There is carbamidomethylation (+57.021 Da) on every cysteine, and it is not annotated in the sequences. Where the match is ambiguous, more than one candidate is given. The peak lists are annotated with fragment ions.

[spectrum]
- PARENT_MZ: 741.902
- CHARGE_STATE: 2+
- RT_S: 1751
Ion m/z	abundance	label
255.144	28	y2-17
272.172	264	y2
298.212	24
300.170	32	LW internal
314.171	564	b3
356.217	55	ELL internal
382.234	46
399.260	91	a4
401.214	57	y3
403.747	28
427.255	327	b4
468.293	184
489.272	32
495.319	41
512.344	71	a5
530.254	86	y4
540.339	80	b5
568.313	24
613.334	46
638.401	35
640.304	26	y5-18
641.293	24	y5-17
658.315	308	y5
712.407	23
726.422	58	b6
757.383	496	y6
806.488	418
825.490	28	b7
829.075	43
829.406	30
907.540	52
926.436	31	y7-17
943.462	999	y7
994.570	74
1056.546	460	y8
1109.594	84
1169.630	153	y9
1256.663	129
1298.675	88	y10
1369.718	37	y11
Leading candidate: LAELLWVQEEPR (prob. 99%)
Modified residues: none
Molecular formula: C68H107N17O20
Matched intensity: 77%
Bonds covered: 10 of 11
Order not fixed by the main ion series: P11-R12

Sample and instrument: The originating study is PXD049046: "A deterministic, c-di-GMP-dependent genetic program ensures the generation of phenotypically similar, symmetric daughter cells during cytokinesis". Species: Myxococcus xanthus. Recorded for this sample: material: cells; treatment: biotin 100 µM and cephalexin 35 µg/ml; time: 4 h; medium: 1% CTT liquid medium; extract: streptavidin enrichment of biotinylated proteins, on-bead tryptic digest. Enzyme: trypsin. Run on Orbitrap Exploris 480, fragmented with HCD.